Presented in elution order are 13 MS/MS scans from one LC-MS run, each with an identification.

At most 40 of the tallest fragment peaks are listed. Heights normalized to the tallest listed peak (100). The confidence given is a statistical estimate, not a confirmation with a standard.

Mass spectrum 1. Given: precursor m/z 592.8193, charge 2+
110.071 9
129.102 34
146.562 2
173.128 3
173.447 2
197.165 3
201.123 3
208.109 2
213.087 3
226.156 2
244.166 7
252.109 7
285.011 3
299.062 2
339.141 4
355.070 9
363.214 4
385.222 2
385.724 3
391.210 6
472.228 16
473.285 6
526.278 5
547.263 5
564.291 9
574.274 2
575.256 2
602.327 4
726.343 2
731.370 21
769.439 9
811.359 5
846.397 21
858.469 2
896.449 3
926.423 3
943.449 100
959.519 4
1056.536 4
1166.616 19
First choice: KIPDEEVRQA
Confidence: secure
Alternatives: none
Backbone bonds with an ion: 6 of 9
Identified fragments: [(943.449, "y8+"), (731.370, "y6+"), (846.397, "y7+"), (472.228, "y8++"), (473.285, "y4+"), (1056.536, "y9+"), (602.327, "y5+"), (926.423, "y8-NH3+"), (213.087, "PD internal"), (726.343, "PDEEVR internal"), (385.222, "EVR internal")]

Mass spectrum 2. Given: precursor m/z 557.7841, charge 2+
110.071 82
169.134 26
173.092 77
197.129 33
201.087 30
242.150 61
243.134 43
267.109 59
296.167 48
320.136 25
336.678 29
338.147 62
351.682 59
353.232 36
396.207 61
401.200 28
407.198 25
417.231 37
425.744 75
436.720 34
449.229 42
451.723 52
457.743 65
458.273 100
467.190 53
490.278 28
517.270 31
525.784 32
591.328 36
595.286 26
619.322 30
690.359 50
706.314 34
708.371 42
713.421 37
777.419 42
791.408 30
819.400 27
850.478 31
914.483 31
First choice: AEHEKLM(+15.99)QL
Confidence: secure
Alternatives: none
Backbone bonds with an ion: 5 of 8
Identified fragments: [(110.071, "immonium H"), (173.092, "a2+"), (425.744, "y7-CH4SO++"), (457.743, "y7++"), (338.147, "b3+"), (242.150, "y2-H2O+"), (467.190, "b4+"), (690.359, "b6-H2O+"), (243.134, "y2-NH3+"), (777.419, "y6+"), (708.371, "b6+"), (449.229, "y7-NH3++"), (713.421, "y6-CH4SO+"), (525.784, "parent-CH4SO++"), (850.478, "y7-CH4SO+"), (914.483, "y7+"), (791.408, "b7-CH4SO+"), (201.087, "b2+"), (595.286, "b5+"), (407.198, "y3+"), (320.136, "b3-H2O+")]

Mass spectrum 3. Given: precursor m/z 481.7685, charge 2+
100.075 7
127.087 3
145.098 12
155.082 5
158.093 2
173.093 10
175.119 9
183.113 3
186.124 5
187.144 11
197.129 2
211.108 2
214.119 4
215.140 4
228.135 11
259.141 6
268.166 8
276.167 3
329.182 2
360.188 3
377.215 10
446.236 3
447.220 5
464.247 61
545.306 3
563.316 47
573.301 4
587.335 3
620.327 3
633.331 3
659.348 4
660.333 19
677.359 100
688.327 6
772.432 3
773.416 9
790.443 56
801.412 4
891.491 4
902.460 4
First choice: ATLNVSTTR
Confidence: secure
Alternatives: none
Backbone bonds with an ion: 8 of 8
Identified fragments: [(677.359, "y6+"), (464.247, "y4+"), (790.443, "y7+"), (563.316, "y5+"), (660.333, "y6-NH3+"), (145.098, "a2+"), (187.144, "TL-CO internal"), (228.135, "LN internal"), (173.093, "b2+"), (377.215, "y3+"), (175.119, "y1+"), (773.416, "y7-NH3+"), (268.166, "b3-H2O+"), (259.141, "y2-NH3+"), (155.082, "b2-H2O+"), (447.220, "y4-NH3+"), (186.124, "NV-CO internal"), (659.348, "y6-H2O+"), (214.119, "NV internal"), (215.140, "TL internal"), (891.491, "y8+"), (276.167, "y2+"), (545.306, "y5-H2O+"), (360.188, "y3-NH3+"), (446.236, "y4-H2O+"), (772.432, "y7-H2O+"), (197.129, "TL-H2O internal"), (158.093, "y1-NH3+"), (329.182, "TLN internal")]

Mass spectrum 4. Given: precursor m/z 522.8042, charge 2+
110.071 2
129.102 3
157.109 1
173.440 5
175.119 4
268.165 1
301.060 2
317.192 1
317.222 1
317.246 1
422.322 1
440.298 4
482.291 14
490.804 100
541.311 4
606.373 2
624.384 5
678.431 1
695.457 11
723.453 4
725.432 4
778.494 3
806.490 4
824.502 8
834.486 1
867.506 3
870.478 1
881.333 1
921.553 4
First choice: RVALPSVM(+15.99)R
Confidence: probable
Alternatives: none
Backbone bonds with an ion: 4 of 8
Identified fragments: [(490.804, "parent-CH4SO++"), (695.457, "a7+"), (824.502, "y8-CH4SO+"), (624.384, "b6+"), (725.432, "y7-CH4SO+"), (723.453, "b7+"), (175.119, "y1+"), (440.298, "b4+"), (806.490, "b8-CH4SO+"), (541.311, "y5-CH4SO+"), (606.373, "b6-H2O+"), (157.109, "y1-H2O+")]

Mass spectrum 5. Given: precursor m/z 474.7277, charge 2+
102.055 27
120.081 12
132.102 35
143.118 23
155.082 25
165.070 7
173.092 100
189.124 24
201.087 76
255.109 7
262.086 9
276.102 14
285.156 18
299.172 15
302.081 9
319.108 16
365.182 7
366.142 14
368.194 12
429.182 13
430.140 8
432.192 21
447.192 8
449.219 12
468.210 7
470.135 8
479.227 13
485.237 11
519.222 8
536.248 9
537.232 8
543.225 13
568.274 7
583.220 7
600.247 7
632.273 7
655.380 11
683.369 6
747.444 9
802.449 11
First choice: AELGNM(+15.99)QGL
Confidence: secure
Alternatives: none
Backbone bonds with an ion: 5 of 8
Identified fragments: [(173.092, "a2+"), (201.087, "b2+"), (132.102, "y1+"), (102.055, "immonium E"), (189.124, "y2+"), (432.192, "LGNM(+15.99) internal"), (285.156, "LGN internal"), (319.108, "GNM(+15.99) internal"), (299.172, "y3-H2O+"), (276.102, "M(+15.99)Q internal"), (485.237, "b5+"), (262.086, "NM(+15.99) internal"), (447.192, "y4-NH3+"), (468.210, "b5-NH3+"), (568.274, "b6-CH4SO+"), (632.273, "b6+")]

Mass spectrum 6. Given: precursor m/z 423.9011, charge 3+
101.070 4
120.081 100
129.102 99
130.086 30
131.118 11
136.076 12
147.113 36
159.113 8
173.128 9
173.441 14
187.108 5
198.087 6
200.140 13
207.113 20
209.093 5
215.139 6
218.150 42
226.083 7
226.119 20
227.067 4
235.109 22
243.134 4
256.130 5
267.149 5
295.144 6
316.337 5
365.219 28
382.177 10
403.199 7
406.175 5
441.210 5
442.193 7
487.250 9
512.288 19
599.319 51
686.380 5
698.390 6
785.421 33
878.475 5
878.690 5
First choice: IQDKSVSFFAK
Confidence: secure
Alternatives: none
Backbone bonds with an ion: 7 of 10
Identified fragments: [(120.081, "immonium F"), (129.102, "y1-H2O+"), (599.319, "y5+"), (218.150, "y2+"), (147.113, "y1+"), (785.421, "y7+"), (130.086, "y1-NH3+"), (365.219, "y3+"), (235.109, "SF internal"), (207.113, "SF-CO internal"), (512.288, "y4+"), (200.140, "y2-H2O+"), (382.177, "SFF internal"), (159.113, "SV-CO internal"), (698.390, "y6+"), (295.144, "FF internal"), (267.149, "FF-CO internal"), (187.108, "SV internal"), (101.070, "immonium Q")]

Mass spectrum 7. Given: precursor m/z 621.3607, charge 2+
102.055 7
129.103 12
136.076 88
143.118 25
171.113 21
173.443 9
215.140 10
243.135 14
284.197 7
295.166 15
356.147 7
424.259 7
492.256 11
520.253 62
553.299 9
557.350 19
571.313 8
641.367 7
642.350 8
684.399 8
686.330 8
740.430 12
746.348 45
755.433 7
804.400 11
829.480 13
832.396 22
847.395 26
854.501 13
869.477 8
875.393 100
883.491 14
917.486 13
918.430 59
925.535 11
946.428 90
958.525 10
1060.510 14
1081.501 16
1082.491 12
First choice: AVIEAEKIAQVA
Confidence: probable
Alternatives: none
Backbone bonds with an ion: 5 of 11
Identified fragments: [(143.118, "a2+"), (171.113, "b2+"), (854.501, "b8+"), (829.480, "y8+"), (740.430, "y7-H2O+"), (925.535, "b9+"), (958.525, "y9+"), (102.055, "immonium E"), (284.197, "b3+")]
Probable co-eluting peptide: REAYPEEAYI, 2+, precursor 620.80. Ions: y2+ 295.166, b4+ 520.253, b6+ 746.348, b7+ 875.393, b8+ 946.428

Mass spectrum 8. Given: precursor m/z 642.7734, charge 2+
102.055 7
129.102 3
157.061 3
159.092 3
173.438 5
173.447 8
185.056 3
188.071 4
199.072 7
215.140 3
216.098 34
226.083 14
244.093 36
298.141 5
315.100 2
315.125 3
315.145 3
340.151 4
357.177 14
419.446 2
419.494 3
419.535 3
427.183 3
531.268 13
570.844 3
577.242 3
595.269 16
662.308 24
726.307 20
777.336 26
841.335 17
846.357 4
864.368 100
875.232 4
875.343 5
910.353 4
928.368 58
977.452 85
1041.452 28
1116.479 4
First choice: NELSDMSRM(+15.99)W
Confidence: probable
Alternatives: none
Backbone bonds with an ion: 5 of 9
Identified fragments: [(864.368, "y7-CH4SO+"), (977.452, "y8-CH4SO+"), (928.368, "y7+"), (244.093, "b2+"), (216.098, "a2+"), (1041.452, "y8+"), (777.336, "y6-CH4SO+"), (662.308, "y5-CH4SO+"), (726.307, "y5+"), (841.335, "y6+"), (595.269, "y4+"), (357.177, "b3+"), (226.083, "b2-H2O+"), (531.268, "y4-CH4SO+"), (102.055, "immonium E"), (910.353, "y7-H2O+"), (340.151, "b3-NH3+"), (427.183, "b4-NH3+"), (159.092, "immonium W"), (577.242, "y9-NH3++")]

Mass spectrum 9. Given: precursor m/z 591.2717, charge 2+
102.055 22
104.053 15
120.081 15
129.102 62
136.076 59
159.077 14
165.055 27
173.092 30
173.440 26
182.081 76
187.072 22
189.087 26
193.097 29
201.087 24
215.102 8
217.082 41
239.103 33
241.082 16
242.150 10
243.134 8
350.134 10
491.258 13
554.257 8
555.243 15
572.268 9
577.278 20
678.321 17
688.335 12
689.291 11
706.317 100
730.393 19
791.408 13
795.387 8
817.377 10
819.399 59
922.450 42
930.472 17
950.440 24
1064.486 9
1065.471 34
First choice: SEIQNLEEGY
Confidence: probable
Alternatives: none
Backbone bonds with an ion: 4 of 9
Identified fragments: [(706.317, "y6-H2O+"), (182.081, "y1+"), (136.076, "immonium Y"), (217.082, "b2+"), (239.103, "y2+"), (189.087, "a2+"), (102.055, "immonium E"), (555.243, "b5-NH3+"), (350.134, "y3-H2O+"), (572.268, "b5+"), (554.257, "b5-H2O+")]

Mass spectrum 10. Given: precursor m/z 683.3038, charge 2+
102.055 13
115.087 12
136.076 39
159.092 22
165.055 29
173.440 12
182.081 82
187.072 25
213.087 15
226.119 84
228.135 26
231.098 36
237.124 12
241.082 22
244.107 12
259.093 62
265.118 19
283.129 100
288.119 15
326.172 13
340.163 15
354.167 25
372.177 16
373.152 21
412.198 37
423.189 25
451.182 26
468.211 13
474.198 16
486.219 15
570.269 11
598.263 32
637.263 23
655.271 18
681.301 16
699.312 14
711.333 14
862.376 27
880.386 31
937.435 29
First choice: EELNPQWGETY
Confidence: secure
Alternatives: none
Backbone bonds with an ion: 6 of 10
Identified fragments: [(283.129, "y2+"), (226.119, "PQ internal"), (182.081, "y1+"), (259.093, "b2+"), (136.076, "immonium Y"), (412.198, "PQW internal"), (231.098, "a2+"), (598.263, "PQWGE internal"), (880.386, "y7+"), (862.376, "y7-H2O+"), (451.182, "y4-H2O+"), (228.135, "LN internal"), (187.072, "GE internal"), (354.167, "b3-H2O+"), (637.263, "y5-H2O+"), (241.082, "b2-H2O+"), (159.092, "immonium W"), (373.152, "WGE internal"), (265.118, "y2-H2O+"), (655.271, "y5+"), (372.177, "b3+"), (474.198, "WGET internal"), (486.219, "b4+"), (288.119, "GET internal"), (340.163, "NPQ internal"), (711.333, "b6+"), (699.312, "PQWGET internal"), (102.055, "a1+"), (468.211, "b4-H2O+"), (244.107, "WG internal")]

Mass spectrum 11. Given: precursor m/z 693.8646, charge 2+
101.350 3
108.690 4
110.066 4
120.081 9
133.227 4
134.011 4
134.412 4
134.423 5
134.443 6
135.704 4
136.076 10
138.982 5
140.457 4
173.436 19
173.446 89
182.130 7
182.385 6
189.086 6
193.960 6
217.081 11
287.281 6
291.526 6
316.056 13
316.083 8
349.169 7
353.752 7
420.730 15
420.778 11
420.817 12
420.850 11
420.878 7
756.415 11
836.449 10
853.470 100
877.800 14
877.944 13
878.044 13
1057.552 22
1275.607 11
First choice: SELGFPPAVQRW
Confidence: probable
Alternatives: none
Backbone bonds with an ion: 4 of 11
Identified fragments: [(853.470, "y7+"), (1057.552, "y9+"), (217.081, "b2+"), (756.415, "y6+"), (836.449, "y7-NH3+"), (120.081, "immonium F"), (189.086, "a2+")]

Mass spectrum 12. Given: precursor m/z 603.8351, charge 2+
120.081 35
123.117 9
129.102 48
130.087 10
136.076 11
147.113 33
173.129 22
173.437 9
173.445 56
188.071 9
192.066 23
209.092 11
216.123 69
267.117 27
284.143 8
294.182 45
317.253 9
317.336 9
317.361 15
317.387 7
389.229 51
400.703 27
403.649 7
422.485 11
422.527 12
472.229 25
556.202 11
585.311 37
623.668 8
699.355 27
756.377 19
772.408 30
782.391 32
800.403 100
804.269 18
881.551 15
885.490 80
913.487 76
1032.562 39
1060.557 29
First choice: RSNNINTLFK
Confidence: secure
Alternatives: none
Backbone bonds with an ion: 6 of 9
Identified fragments: [(800.403, "b7+"), (885.490, "a8+"), (913.487, "b8+"), (129.102, "y1-H2O+"), (294.182, "y2+"), (1032.562, "a9+"), (585.311, "b5+"), (120.081, "immonium F"), (147.113, "y1+"), (782.391, "b7-H2O+"), (772.408, "a7+"), (1060.557, "b9+"), (400.703, "b7++"), (699.355, "b6+"), (472.229, "b4+"), (130.087, "y1-NH3+")]

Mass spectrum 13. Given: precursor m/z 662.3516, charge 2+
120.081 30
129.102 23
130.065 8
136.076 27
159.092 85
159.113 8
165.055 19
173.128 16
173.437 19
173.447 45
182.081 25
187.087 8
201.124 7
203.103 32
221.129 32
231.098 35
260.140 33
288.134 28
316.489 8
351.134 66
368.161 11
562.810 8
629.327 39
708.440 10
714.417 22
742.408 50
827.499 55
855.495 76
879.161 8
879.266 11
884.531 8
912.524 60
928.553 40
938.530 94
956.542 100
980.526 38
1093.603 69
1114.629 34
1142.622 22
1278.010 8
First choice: TEIERLITWY
Confidence: secure
Alternatives: none
Backbone bonds with an ion: 7 of 9
Identified fragments: [(956.542, "b8+"), (938.530, "b8-H2O+"), (159.092, "immonium W"), (855.495, "b7+"), (1093.603, "y8+"), (827.499, "a7+"), (742.408, "b6+"), (928.553, "a8+"), (629.327, "b5+"), (980.526, "y7+"), (231.098, "b2+"), (1114.629, "a9+"), (260.140, "TW-CO internal"), (203.103, "a2+"), (288.134, "TW internal"), (136.076, "immonium Y"), (182.081, "y1+"), (714.417, "a6+"), (1142.622, "b9+"), (368.161, "y2+"), (562.810, "b9-H2O++")]

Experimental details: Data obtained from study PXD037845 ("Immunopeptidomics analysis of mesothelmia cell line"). The sample was prepared from Homo sapiens. Protease digestion: not performed. The mass spectrometer was Orbitrap Fusion.